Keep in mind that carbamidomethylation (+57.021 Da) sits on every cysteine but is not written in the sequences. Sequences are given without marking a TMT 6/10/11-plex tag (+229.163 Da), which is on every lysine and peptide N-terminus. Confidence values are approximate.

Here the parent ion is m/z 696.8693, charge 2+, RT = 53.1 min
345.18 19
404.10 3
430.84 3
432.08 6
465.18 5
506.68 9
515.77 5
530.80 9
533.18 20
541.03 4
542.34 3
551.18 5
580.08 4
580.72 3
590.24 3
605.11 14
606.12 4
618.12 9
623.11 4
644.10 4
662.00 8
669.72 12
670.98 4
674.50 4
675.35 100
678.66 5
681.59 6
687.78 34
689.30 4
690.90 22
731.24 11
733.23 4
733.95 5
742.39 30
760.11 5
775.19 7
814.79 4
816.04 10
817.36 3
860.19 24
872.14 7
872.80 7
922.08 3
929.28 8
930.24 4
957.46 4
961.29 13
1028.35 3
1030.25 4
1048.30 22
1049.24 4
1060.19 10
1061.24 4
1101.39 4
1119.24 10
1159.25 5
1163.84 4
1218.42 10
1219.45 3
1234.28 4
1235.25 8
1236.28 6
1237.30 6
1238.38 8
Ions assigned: y5 = 533.18 | y7 +LE = 775.19 | b3 +DSW = 618.12 | b4 +L = 731.24 | b5 +E = 860.19 | b8 +TSA = 1119.24 | b9 +V = 1218.42 | y6-H2O = 644.10 | b8-H2O = 1101.39 | a2 = 404.10 | a3 = 590.24 | y3 or b1 = 345.18 | y8 or b6 = 961.29 | y9 or b7 = 1048.30 | precursor-H2O++ = 687.78 | b9 isotope = 1219.45
Suggested sequence: DSWLETSAVR
Confidence: very high
Elemental formula: C58[13C]4H98N15[15N]O20 | From protein: A-kinase anchor protein 9 (Akap9, Q70FJ1) | Location: 390-399 | Observed mass: 1391.724 Da

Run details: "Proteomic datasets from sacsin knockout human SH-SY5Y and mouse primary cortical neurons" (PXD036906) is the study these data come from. The biological material was derived from Mus musculus. The proteins underwent trypsin digestion. The data were collected using CID fragmentation. Fragment tolerance: 0.5 m/z.